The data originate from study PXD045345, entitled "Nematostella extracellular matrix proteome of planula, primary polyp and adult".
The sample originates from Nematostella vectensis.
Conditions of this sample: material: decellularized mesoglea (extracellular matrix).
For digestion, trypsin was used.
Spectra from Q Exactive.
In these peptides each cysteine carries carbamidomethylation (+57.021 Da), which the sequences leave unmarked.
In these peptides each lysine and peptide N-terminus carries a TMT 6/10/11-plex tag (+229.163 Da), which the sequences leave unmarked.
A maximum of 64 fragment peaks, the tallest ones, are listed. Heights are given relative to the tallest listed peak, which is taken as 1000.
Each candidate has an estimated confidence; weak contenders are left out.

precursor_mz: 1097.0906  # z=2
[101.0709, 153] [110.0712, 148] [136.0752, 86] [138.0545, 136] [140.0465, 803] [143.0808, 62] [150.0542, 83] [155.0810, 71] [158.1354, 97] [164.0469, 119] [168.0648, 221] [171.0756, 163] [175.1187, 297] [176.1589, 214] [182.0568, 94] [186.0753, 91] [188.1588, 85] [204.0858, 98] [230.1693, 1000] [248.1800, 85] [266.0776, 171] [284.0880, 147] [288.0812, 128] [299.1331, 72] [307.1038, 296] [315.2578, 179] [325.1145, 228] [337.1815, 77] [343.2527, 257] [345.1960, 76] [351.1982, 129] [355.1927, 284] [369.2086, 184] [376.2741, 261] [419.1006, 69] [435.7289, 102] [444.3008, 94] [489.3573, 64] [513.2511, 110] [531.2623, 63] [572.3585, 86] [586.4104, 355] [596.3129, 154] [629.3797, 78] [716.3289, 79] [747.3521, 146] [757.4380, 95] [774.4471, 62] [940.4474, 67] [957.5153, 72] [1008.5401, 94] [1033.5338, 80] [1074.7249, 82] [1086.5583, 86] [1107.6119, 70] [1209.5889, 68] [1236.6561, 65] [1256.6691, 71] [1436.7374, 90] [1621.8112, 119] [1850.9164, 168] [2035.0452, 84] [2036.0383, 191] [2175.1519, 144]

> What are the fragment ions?
y1 (175.1187) | y7 (774.4471) | y9 (1008.5401) | y10 (1107.6119) | y11 (1236.6561) | y13 (1436.7374) | y15 (1621.8112) | y17 (1850.9164) | b1 (343.2527) | b2 (444.3008) | b3 (572.3585) | b4 (629.3797) | b5 (757.4380) | b7 (957.5153) | b8 (1086.5583) | b10 (1256.6691) | a1 (315.2578) | imm Q (101.0709) | imm Y (136.0752) | intact tag (230.1693)

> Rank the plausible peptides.
1. ITQGQAEEVAYGSQITLR (0.99)

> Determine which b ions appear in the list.
b1, b2, b3, b4, b5, b7, b8 and b10.

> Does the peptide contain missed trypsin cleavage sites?
Missed sites: 0.

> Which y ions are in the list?
y1, y7, y9, y10, y11, y13, y15 and y17.

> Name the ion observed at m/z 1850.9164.
The peak at m/z 1850.9164 comes from y17, that is, the last 17 residues (TQGQAEEVAYGSQITLR), charge 1+.